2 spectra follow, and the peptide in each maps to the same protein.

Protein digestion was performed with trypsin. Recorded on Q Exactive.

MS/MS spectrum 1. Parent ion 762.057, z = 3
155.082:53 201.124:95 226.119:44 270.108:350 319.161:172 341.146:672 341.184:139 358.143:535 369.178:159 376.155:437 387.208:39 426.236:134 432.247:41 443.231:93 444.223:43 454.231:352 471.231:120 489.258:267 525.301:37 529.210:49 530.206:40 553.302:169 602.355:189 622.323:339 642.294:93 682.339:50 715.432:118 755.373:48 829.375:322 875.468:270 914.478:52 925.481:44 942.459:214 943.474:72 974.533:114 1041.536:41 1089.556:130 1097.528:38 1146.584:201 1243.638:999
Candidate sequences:
#1 EVM(+15.99)IPAGDIVPGDVC(+57.02)LLGLGDK	99%
Fragment ions: internal-PG 155.082; a2 201.124; internal-PAG 226.119; internal-PGD 270.108; y3 319.161; internal-PAGD 341.146; b3-18 358.143; internal-VPGD 369.178; b3 376.155; internal-C(+57.02)LL 387.208; y4 432.247; internal-PAGDI 454.231; b4-18 471.231; internal-PGDVC(+57.02) 529.210; internal-PAGDIV 553.302; y6 602.355; y12(2+) 622.323; internal-PGDVC(+57.02)L 642.294; y7 715.432; b8 829.375; y8 875.468; b9 942.459; y9 974.533; b10 1041.536; y10 1089.556; y11 1146.584; y12 1243.638

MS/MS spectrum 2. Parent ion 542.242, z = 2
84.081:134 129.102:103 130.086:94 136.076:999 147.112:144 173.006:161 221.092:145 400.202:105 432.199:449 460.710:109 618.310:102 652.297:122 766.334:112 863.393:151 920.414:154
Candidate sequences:
#1 YGPNQM(+15.99)TEK	99%
Fragment ions: immonium K-17 84.081; y1-18 129.102; y1-17 130.086; immonium Y 136.076; y1 147.112; b2 221.092; y7-64(2+) 400.202; y7(2+) 432.199; y8(2+) 460.710; y5 652.297; y6 766.334; y7 863.393; y8 920.414

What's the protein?
P-type sodium-transporting ATPase4 (THAPSDRAFT_34487, B8C1L0, Thalassiosira pseudonana).

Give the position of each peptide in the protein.
YGPNQMTEK (42-50), EVMIPAGDIVPGDVCLLGLGDK (142-163).

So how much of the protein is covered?
Together they cover 31 out of 941 residues (3%).